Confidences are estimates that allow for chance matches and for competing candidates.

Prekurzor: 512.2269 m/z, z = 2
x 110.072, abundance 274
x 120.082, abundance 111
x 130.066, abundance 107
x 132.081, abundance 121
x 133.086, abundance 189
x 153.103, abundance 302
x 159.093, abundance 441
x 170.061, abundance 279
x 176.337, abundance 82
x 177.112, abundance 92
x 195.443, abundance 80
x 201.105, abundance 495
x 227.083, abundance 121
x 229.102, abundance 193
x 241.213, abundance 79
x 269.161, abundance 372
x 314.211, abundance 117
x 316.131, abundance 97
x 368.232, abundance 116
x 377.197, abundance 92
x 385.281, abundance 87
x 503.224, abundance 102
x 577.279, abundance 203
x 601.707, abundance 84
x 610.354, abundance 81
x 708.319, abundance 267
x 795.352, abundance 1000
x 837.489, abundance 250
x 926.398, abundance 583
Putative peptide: PMSMAEAMR, confident
Calculated mass: 1022.4347 Da; Precursor mass error: +4.4 ppm; Intensity explained: 47%; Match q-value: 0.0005; Measured neutral mass: 1022.439 Da; Specificity: one end was not made by the enzyme; Residues the ladder does not order: A5-E6, A7-R9
Marked peaks:
201.105,a2+
229.102,b2+
316.131,b3+
377.197,y3+
503.224,prec-H2O++
577.279,y5+
708.319,y6+
795.352,y7+
926.398,y8+

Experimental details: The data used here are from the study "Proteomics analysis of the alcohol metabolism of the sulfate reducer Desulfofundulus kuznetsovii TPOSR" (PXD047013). The biological material was derived from Desulfofundulus sp. TPOSR. The sample: strain: TPOSR (DSM 110707); genome: GCF_011393055.1; material: cells; treatment: lactate (20 mM) as electron donor; time: mid-exponential phase. Proteins were cut into peptides with trypsin. Precursors were fragmented using HCD; instrument: Orbitrap Exploris 480.